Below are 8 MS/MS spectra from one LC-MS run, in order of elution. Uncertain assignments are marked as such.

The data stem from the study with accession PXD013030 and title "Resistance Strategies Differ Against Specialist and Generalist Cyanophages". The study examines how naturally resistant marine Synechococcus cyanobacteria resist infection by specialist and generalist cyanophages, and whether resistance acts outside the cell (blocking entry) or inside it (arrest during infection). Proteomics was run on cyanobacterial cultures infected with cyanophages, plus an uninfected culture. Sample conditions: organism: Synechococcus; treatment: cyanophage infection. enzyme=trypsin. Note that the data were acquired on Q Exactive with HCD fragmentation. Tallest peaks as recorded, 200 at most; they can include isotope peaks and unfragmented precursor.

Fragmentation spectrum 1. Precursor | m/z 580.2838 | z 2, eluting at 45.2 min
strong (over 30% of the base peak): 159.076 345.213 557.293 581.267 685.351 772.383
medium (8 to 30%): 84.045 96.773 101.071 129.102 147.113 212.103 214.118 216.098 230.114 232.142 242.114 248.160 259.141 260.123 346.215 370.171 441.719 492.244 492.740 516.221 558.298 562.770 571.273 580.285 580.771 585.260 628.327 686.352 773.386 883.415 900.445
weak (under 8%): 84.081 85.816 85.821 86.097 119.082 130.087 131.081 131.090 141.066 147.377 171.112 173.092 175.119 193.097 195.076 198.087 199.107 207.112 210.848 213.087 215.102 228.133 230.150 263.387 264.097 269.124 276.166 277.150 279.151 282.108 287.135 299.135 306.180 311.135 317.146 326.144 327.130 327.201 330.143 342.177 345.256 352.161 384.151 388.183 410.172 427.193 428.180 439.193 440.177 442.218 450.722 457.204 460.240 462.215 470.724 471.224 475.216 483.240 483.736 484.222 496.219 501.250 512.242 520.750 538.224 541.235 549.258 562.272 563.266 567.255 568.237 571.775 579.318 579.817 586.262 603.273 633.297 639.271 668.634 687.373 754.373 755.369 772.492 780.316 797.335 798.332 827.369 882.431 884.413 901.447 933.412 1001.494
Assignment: TGTQSGAPDPTK
Probability: 0.99
Alternative assignments: none close
Mass error: +1.2 ppm; Measured neutral mass: 1158.553 Da
Fragment matches:
y3	345.213
y8	772.383
y5	557.293
y7	685.351
b2	159.076
y8 isotope	773.386
y10-H2O^2+	492.244
parent^2+	580.285
y1	147.113
b4-H2O	370.171
internal-TQ	230.114
y9-NH3	883.415
y7 isotope	686.352
b3-H2O	242.114
imm Q	101.071
b3	260.123
y9-H2O^2+	441.719
y3 isotope	346.215
internal-TQ-H2O	212.103
parent-H2O^2+	571.273
b7-H2O	585.260
y1-H2O	129.102
y9	900.445
y5 isotope	558.298
y6	628.327
imm Q-NH3	84.045
y2	248.160
internal-QS	216.098
b5-H2O	457.204
a2	131.081
internal-TQS-H2O	299.135
parent-H2O^2+ isotope	571.775
y9-NH3 isotope	884.413
imm K-NH3	84.081
y3-H2O	327.201
y9-H2O^2+ isotope	442.218
y4	460.240
internal-TQS	317.146
y11-H2O^2+	520.750
internal-PD	213.087
b9-H2O	797.335
internal-PT	199.107
y9 isotope	901.447
internal-GTQ-H2O	269.124
y1-NH3	130.087
y10^2+	501.250
y9-H2O	882.431
y10	1001.494
b4	388.183
y8-H2O	754.373
internal-QS-H2O	198.087
y9^2+	450.722
b7	603.273
b5	475.216
b2-H2O	141.066
internal-GTQ	287.135
b7-H2O isotope	586.262
internal-PT-CO	171.112
b9-H2O isotope	798.332
y2-H2O	230.150

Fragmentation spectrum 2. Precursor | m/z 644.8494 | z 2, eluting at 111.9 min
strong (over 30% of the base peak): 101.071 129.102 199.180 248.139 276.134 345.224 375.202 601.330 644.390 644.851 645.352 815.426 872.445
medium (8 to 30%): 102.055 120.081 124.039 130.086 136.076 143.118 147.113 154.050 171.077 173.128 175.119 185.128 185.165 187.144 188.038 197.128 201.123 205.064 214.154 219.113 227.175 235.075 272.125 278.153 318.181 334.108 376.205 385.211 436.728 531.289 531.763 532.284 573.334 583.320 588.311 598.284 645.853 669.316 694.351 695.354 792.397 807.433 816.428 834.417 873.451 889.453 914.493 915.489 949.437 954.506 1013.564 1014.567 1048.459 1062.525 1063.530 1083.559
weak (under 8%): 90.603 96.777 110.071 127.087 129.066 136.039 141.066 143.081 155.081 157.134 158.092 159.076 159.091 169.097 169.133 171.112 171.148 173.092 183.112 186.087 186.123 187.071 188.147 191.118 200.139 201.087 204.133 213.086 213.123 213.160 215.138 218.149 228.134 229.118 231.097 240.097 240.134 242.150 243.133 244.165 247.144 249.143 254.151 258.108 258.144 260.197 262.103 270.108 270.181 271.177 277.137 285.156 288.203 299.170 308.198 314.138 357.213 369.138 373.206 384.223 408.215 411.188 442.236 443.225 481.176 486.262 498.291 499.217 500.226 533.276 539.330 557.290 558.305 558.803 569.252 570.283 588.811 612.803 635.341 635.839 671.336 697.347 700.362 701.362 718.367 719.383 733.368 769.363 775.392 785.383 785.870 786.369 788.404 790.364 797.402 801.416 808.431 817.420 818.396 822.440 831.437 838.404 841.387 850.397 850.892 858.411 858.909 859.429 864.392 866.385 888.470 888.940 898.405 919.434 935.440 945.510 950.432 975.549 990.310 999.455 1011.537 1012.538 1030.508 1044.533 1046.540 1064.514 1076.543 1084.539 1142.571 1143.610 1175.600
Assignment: ILLDDGRVEMK
Probability: 0.90
Alternative assignments: none close
Mass error: -1.1 ppm; Measured neutral mass: 1287.684 Da
Fragment matches:
y1-H2O	129.102
parent^2+	644.851
a2	199.180
y9	1062.525
y1	147.113
b2	227.175
y1-NH3	130.086
y8	949.437
y9 isotope	1063.530
y9^2+	531.763
y10^2+	588.311
y7	834.417
imm E	102.055
y2	278.153
y10^2+ isotope	588.811
y8 isotope	950.432
y6	719.383
b9	1011.537
y6-H2O	701.362
y10	1175.600
parent-H2O^2+	635.839
b9 isotope	1012.538
b10	1142.571
y9-H2O	1044.533

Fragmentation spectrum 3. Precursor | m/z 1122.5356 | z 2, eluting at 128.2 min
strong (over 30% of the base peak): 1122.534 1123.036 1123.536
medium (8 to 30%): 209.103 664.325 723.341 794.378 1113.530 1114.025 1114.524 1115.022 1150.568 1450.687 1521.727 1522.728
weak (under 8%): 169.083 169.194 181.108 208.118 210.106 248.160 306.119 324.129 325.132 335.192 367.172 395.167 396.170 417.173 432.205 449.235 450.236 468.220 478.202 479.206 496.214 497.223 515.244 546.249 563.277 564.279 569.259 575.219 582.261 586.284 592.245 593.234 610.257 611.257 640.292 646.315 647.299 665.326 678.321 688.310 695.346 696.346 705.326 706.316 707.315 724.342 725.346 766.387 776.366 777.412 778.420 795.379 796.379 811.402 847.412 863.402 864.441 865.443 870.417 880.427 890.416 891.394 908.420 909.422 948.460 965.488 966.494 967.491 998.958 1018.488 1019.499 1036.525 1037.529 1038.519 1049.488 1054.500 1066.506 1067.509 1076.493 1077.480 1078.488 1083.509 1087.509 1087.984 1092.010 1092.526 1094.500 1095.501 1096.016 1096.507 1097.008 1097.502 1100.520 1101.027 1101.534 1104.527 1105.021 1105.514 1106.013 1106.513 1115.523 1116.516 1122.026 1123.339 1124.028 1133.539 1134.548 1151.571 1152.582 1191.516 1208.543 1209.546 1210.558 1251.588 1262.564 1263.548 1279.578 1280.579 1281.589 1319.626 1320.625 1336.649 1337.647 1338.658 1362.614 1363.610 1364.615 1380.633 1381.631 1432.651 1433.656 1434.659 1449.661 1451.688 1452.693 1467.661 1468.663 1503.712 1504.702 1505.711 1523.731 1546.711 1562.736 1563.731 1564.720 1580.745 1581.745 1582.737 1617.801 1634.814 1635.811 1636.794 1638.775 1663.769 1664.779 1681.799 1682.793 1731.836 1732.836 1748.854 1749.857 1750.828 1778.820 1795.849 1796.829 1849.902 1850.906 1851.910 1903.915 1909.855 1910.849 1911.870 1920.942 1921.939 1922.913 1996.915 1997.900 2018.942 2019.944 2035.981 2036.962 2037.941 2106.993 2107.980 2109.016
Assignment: HADATNIANWNATSITNNSTK
Probability: 0.99
Alternative assignments: none close
Mass error: -0.0 ppm; Measured neutral mass: 2243.057 Da
Fragment matches:
parent^2+ isotope	1123.036
parent^2+	1122.534
parent^2+ 2nd isotope	1123.536
parent-NH3^2+	1114.025
parent-NH3^2+ isotope	1114.524
b7	723.341
y6	664.325
y14	1521.727
parent-H2O^2+	1113.530
b2	209.103
b8	794.378
parent-NH3^2+ 2nd isotope	1115.022
y11	1150.568
y14 isotope	1522.728
y13	1450.687
y8	864.441
b9	908.420
y12	1336.649
b10	1094.500
b3	324.129
b6	610.257
y9	965.488
y10	1036.525
b4	395.167
y13 isotope	1451.688
y19	2035.981
y5	563.277
b7 isotope	724.342
b15	1580.745
b12	1279.578
y4	449.235
a7	695.346
b5	496.214
b11	1208.543
y3	335.192
y11 isotope	1151.571
y12 isotope	1337.647
b8 isotope	795.379
y16	1748.854
b10 isotope	1095.501
y6 isotope	665.326
a2	181.108
y7	777.412
b5-H2O	478.202
y17	1849.902
y15	1634.814
b3-H2O	306.119
b13	1380.633
y16 isotope	1749.857
b15-H2O	1562.736
y18	1920.942
y8 isotope	865.443
b9 isotope	909.422
b15 isotope	1581.745
y18 isotope	1921.939
y14 2nd isotope	1523.731
b7-NH3	706.316
y9 isotope	966.494
y15 isotope	1635.811
b12 isotope	1280.579
y2	248.160
y10 isotope	1037.529
y17 isotope	1850.906
b15-H2O isotope	1563.731
b10 2nd isotope	1096.507
y14-NH3	1504.702
b11 isotope	1209.546
b6-H2O	592.245
b13 isotope	1381.631
a10	1066.506
y13-NH3	1433.656
y6-NH3	647.299
b16	1681.799
b7-H2O	705.326
b14	1467.661
b6 isotope	611.257
b6-NH3	593.234
parent-NH3^2+ 3rd isotope	1115.523
y13 2nd isotope	1452.693
y19-NH3	2018.942
b13-H2O	1362.614
y11-NH3	1133.539
a7 isotope	696.346
b10-NH3	1077.480
b17	1795.849
b8-H2O	776.366
b13-H2O isotope	1363.610
b16 isotope	1682.793
y14-NH3 isotope	1505.711
y12-NH3	1319.626
b9-NH3	891.394
y5 isotope	564.279
b11-NH3	1191.516
b14-H2O	1449.661
y20	2106.993
y17 2nd isotope	1851.910
y12 2nd isotope	1338.658
b14 isotope	1468.663
y11 2nd isotope	1152.582
a8	766.387
y16-NH3	1731.836
y20 isotope	2107.980
b15 2nd isotope	1582.737
y7 isotope	778.420
y13-NH3 isotope	1434.659
b2 isotope	210.106
b10 3rd isotope	1097.502
y4-NH3	432.205
b7-NH3 isotope	707.315
a10 isotope	1067.509
y14-H2O	1503.712
b7 2nd isotope	725.346
b4 isotope	396.170
y5-NH3	546.249
y9-NH3	948.460
b12 2nd isotope	1281.589
a9	880.427
b12^2+	640.292
b10-H2O	1076.493
a5	468.220
b20^2+	1049.488
y8-NH3	847.412
b19	1996.915
y12-NH3 isotope	1320.625
b16-H2O isotope	1664.779
y11-NH3 isotope	1134.548
b19^2+	998.958
y19-NH3 isotope	2019.944
b11 2nd isotope	1210.558
a12	1251.588
b3 isotope	325.132
y6-H2O	646.315
a4	367.172
y4 isotope	450.236
b10-NH3 isotope	1078.488
b8 2nd isotope	796.379
b13-H2O 2nd isotope	1364.615
b16-H2O	1663.769
internal-TNNS	417.173
y9 2nd isotope	967.491
y10-NH3	1019.499
b5-H2O isotope	479.206
y16-NH3 isotope	1732.836
a6	582.261
y19^2+	1018.488
y18-NH3	1903.915
b17-NH3	1778.820
b9-H2O	890.416

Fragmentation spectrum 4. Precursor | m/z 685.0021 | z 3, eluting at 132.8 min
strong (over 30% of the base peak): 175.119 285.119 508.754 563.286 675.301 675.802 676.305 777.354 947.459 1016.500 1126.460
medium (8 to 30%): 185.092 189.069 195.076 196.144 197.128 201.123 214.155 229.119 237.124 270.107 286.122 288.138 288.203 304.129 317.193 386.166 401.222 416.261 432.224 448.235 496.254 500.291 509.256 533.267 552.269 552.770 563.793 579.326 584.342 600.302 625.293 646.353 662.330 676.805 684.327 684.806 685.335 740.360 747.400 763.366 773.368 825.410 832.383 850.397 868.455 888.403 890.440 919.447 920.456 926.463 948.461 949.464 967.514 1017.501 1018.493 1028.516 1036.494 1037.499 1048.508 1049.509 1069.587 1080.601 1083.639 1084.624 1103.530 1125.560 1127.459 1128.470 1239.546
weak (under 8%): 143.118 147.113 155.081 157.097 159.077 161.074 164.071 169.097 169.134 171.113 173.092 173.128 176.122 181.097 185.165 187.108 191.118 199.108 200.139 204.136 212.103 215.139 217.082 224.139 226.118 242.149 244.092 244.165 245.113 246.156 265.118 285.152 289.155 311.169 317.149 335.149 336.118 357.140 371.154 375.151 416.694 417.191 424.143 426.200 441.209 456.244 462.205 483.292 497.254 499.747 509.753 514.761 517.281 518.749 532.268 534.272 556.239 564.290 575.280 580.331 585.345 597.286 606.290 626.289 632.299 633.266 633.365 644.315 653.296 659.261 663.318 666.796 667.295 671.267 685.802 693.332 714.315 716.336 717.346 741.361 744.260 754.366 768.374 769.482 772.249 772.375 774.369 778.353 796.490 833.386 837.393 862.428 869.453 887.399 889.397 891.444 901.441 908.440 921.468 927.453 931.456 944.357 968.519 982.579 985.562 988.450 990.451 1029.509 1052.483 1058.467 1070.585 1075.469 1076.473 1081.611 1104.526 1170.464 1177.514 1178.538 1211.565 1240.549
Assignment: not identified
Measured neutral mass: 2051.984 Da

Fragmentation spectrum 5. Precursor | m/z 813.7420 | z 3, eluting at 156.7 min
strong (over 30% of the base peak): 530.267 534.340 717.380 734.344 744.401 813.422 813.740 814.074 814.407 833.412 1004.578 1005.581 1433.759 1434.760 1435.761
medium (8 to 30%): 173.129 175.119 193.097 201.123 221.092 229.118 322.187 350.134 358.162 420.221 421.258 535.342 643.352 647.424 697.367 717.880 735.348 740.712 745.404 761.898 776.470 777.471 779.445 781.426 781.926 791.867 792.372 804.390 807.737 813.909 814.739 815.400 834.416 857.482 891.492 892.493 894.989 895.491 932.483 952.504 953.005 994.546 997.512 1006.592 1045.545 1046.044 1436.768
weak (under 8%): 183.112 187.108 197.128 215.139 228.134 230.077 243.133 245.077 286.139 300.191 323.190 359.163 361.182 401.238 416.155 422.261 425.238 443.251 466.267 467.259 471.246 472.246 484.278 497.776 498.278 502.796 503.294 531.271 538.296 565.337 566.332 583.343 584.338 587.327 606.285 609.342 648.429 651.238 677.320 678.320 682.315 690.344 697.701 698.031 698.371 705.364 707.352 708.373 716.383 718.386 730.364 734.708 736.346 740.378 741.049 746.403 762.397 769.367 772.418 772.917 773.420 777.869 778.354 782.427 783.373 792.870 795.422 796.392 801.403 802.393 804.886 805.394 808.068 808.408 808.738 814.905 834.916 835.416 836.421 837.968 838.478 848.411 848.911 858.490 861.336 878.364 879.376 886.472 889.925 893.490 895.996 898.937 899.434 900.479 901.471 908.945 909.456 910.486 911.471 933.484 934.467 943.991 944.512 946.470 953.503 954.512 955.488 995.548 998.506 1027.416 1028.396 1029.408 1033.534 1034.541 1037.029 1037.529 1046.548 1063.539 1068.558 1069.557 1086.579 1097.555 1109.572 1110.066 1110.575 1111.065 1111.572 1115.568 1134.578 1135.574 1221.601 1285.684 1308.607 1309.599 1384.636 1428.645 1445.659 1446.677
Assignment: GYEWDNIKPQVDHITLPSGNR
Probability: 0.99
Alternative assignments: none close
Mass error: +2.6 ppm; Measured neutral mass: 2438.204 Da
Fragment matches:
parent^3+ 2nd isotope	814.407
y13	1433.759
y13 isotope	1434.760
y7	744.401
parent^3+ isotope	814.074
parent^3+	813.740
y13^2+	717.380
y5	530.267
y13 2nd isotope	1435.761
a2	193.097
y14^2+	781.426
y8	857.482
y13^2+ isotope	717.880
y17^2+	952.504
b2	221.092
y18^2+	1045.545
b13^2+	791.867
parent^3+ 3rd isotope	814.739
y17^2+ isotope	953.005
y7 isotope	745.404
y1	175.119
y18^3+	697.367
y6	643.352
y14^2+ isotope	781.926
y18^2+ isotope	1046.044
b3	350.134
b13^2+ isotope	792.372
y16^2+ isotope	895.491
parent-H2O^3+	807.737
y16^2+	894.989
y13 3rd isotope	1436.768
y19^3+ isotope	740.712
y9	994.546
y13^2+ 2nd isotope	718.386
parent-H2O^3+ isotope	808.068
y18^3+ isotope	697.701
y18^2+ 2nd isotope	1046.548
y17^2+ 2nd isotope	953.503
b12	1445.659
y9^2+	497.776
y10 isotope	1110.575
parent-H2O^3+ 2nd isotope	808.408
y19^3+	740.378
y14^2+ 2nd isotope	782.427
y5 isotope	531.271
b7	878.364
b14^2+	848.411
b13^2+ 2nd isotope	792.870
b7-NH3	861.336
b14^2+ isotope	848.911
y8 isotope	858.490
y18^3+ 2nd isotope	698.031
y10	1109.572
y15^2+	837.968
y19^3+ 2nd isotope	741.049
b15^2+	898.937
b15-H2O^2+	889.925
parent-H2O^3+ 3rd isotope	808.738
y13-H2O^2+	708.373
internal-IT	215.139
internal-DN	230.077
y14-NH3^2+	772.917
y18^3+ 3rd isotope	698.371
y16-NH3^2+	886.472
internal-WDN	416.155
y16^2+ 2nd isotope	895.996
y9 isotope	995.548
y7 2nd isotope	746.403
internal-IT-H2O	197.128
y17-NH3^2+	943.991
b16-H2O^2+	946.470
internal-NI	228.134
y9^2+ isotope	498.278
y10 2nd isotope	1111.572
b15^2+ isotope	899.434
y14-H2O^2+	772.418
b12-NH3	1428.645
b5	651.238
y18-NH3^2+ isotope	1037.529
y14-NH3^2+ isotope	773.420
y18-NH3^2+	1037.029

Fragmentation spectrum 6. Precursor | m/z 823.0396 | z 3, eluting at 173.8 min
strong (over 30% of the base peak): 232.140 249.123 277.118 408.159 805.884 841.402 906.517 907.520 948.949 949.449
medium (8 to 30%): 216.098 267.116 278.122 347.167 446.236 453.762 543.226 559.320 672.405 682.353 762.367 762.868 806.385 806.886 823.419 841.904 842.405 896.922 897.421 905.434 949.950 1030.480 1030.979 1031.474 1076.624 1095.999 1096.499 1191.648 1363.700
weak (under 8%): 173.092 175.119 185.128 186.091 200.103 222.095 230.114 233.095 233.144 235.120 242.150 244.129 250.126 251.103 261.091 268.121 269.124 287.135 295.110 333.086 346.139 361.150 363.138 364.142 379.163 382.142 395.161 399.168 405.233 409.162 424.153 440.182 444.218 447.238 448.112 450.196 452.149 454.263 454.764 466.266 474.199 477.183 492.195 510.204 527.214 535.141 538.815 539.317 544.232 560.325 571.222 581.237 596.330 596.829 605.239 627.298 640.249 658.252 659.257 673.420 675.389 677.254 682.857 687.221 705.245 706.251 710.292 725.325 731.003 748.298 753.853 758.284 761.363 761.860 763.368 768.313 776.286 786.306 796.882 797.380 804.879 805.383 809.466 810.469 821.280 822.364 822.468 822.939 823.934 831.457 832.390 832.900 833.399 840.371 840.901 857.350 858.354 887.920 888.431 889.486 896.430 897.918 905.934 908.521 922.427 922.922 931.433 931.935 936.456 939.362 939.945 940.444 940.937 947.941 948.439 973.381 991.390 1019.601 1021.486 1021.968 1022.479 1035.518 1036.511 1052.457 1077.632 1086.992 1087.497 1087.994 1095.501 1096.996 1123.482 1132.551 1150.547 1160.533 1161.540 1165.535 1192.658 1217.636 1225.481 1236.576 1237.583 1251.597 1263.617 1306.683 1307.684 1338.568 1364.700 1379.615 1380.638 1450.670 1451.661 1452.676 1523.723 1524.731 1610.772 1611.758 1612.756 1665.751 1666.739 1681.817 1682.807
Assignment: FEMYSQASC[+57.0215]GDDGLPHLIVDGR
Probability: 0.99
Alternative assignments: none close
Mass error: +1.0 ppm; Measured neutral mass: 2466.097 Da
Fragment matches:
b2	277.118
y8	906.517
y2	232.140
y18^2+	948.949
a2	249.123
y8 isotope	907.520
y15^2+	805.884
b3	408.159
y18^2+ isotope	949.449
y16^2+	841.402
y16^2+ isotope	841.904
y4	446.236
y5	559.320
y15^2+ isotope	806.385
y8^2+	453.762
y19^2+	1030.480
y19^2+ isotope	1030.979
internal-MY-CO	267.116
y6	672.405
y10	1076.624
y17-NH3^2+	896.922
y20^2+ isotope	1096.499
y18^2+ 2nd isotope	949.950
y14^2+	762.367
y3	347.167
b2 isotope	278.122
y20^2+	1095.999
y17-NH3^2+ isotope	897.421
y16^2+ 2nd isotope	842.405
y14^2+ isotope	762.868
y17^2+	905.434
y19^2+ 2nd isotope	1031.474
y13	1363.700
y15^2+ 2nd isotope	806.886
y13^2+	682.353
y11	1191.648
a4	543.226
internal-SQ	216.098
internal-MY	295.110
y10^2+	538.815
y10 isotope	1077.632
y8^2+ isotope	454.263
y20^2+ 2nd isotope	1096.996
y8 2nd isotope	908.521
y17^2+ isotope	905.934
y7	809.466
y18-H2O^2+ isotope	940.444
y18-H2O^2+	939.945
y11^2+	596.330
y13^2+ isotope	682.857
y17-H2O^2+	896.430
b3 isotope	409.162
internal-SQA	287.135
y13 isotope	1364.700
y5 isotope	560.325
y1	175.119
internal-PH	235.120
b4	571.222
y15	1610.772
a2 isotope	250.126
internal-MYS	382.142
y14	1523.723
y17-NH3^2+ 2nd isotope	897.918
y4 isotope	447.238
y16-H2O^2+	832.390
y19-NH3^2+	1021.968
b7	857.350
y11 isotope	1192.658
y7^2+	405.233
b5	658.252
internal-QA	200.103
y18-H2O^2+ 2nd isotope	940.937
y11^2+ isotope	596.829
y19-NH3^2+ isotope	1022.479
y10^2+ isotope	539.317
y14 isotope	1524.731
internal-YSQ	379.163
y14^2+ 2nd isotope	763.368
internal-YSQA	450.196
y2 isotope	233.144
y12	1306.683
y15-H2O^2+	796.882
internal-EM	261.091
internal-EM-CO	233.095
b6	786.306
internal-C[+57.0215]GDD	448.112
y9	1019.601
y7 isotope	810.469
b5-H2O	640.249
y20-H2O^2+ 2nd isotope	1087.994
y20-H2O^2+ isotope	1087.497
internal-YS	251.103
internal-YSQ-H2O	361.150
internal-C[+57.0215]GD	333.086
internal-MYSQ	510.204
b19-NH3^2+	1052.457
y15-H2O^2+ isotope	797.380
y20-H2O^2+	1086.992
b5 isotope	659.257
y20^3+	731.003
internal-SQA-H2O	269.124
y14-NH3^2+	753.853
a4 isotope	544.232
internal-EMY	424.153
y8-NH3	889.486
b7 isotope	858.354
y8^2+ 2nd isotope	454.764
y12 isotope	1307.684
internal-MY-CO isotope	268.121

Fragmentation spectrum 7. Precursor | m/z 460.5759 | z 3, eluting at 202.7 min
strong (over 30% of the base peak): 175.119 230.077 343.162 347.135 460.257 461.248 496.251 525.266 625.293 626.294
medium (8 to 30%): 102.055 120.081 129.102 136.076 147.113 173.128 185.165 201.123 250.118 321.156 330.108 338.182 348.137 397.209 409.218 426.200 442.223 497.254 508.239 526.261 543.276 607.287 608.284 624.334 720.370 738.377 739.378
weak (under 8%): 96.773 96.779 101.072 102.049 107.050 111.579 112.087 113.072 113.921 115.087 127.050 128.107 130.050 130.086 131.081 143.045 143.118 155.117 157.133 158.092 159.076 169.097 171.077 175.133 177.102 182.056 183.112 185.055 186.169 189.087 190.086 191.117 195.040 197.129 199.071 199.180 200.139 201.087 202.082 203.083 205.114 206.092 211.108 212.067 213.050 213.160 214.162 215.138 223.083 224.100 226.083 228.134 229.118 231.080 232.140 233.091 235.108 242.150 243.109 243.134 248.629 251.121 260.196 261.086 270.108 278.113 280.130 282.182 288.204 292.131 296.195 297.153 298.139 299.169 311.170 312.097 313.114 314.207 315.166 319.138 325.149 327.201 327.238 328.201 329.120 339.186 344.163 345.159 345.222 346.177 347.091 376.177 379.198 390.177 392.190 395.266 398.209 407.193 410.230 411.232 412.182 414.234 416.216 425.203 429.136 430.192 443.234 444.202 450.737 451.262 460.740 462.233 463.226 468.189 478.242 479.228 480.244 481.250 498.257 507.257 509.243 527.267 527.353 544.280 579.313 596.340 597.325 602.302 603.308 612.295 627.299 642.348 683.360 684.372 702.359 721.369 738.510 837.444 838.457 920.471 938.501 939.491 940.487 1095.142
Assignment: DNLVTVIESAYR
Probability: 0.99
Alternative assignments: none close
Mass error: -2.4 ppm; Measured neutral mass: 1378.706 Da
Fragment matches:
y5	625.293
y4	496.251
b2	230.077
b5-H2O	525.266
y5 isotope	626.294
b3	343.162
y1	175.119
y5-H2O	607.287
y6	738.377
y4 isotope	497.254
y2	338.182
imm Y	136.076
imm E	102.055
y3	409.218
internal-VT-CO	173.128
b6-H2O	624.334
internal-VT	201.123
y6 isotope	739.378
b5	543.276
internal-LV-CO	185.165
y2-NH3	321.156
y6-H2O	720.370
internal-IE-CO	215.138
internal-IE	243.134
internal-NL	228.134
b2-NH3	213.050
y8	938.501
internal-LVT-H2O	296.195
imm R-NH3	112.087
b2-H2O	212.067
a2	202.082
internal-VT-H2O	183.112
b3 isotope	344.163
y7	837.444
a3	315.166
y1-NH3	158.092
y4 2nd isotope	498.257
b6	642.348
internal-LV	213.160
b4-NH3	425.203
internal-NLV	327.201
y6-H2O isotope	721.369
b2 isotope	231.080
internal-SA-CO	131.081
internal-LVT	314.207
y5 2nd isotope	627.299
b5 isotope	544.280
internal-SA	159.076
y4^2+	248.629
internal-NL-CO	200.139
y4-NH3	479.228
y2 isotope	339.186
y4-H2O	478.242
b3-H2O	325.149
y3^2+	205.114
y3-NH3	392.190
internal-LV isotope	214.162
internal-AY	235.108
internal-NLV isotope	328.201
internal-LV-CO isotope	186.169
a2 isotope	203.083

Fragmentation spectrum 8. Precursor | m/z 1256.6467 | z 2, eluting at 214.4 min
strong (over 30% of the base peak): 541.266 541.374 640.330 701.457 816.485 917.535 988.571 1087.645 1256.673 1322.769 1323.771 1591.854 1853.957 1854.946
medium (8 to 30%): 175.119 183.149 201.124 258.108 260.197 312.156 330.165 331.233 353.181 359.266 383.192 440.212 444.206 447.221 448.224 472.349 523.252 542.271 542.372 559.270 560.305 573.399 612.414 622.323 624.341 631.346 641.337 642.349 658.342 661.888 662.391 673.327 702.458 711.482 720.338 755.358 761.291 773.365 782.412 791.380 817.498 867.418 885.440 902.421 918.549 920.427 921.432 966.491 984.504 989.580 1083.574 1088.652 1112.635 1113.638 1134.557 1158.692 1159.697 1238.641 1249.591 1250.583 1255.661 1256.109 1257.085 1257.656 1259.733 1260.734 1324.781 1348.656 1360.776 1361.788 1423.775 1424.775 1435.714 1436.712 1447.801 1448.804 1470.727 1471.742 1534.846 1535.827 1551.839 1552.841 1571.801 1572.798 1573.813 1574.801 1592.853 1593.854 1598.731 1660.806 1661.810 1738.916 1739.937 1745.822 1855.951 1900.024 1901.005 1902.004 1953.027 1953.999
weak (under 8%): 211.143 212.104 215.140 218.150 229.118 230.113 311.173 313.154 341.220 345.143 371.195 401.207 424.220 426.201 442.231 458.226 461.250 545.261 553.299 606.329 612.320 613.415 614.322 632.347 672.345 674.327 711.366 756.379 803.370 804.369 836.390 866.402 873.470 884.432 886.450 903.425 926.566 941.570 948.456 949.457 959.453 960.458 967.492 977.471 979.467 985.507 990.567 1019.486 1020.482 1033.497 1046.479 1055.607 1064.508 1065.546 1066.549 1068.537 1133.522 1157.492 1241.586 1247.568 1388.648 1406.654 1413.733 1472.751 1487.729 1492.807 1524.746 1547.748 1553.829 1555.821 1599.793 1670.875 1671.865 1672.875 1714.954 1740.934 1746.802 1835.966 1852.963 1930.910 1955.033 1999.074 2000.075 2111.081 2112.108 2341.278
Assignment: not identified
Measured neutral mass: 2511.279 Da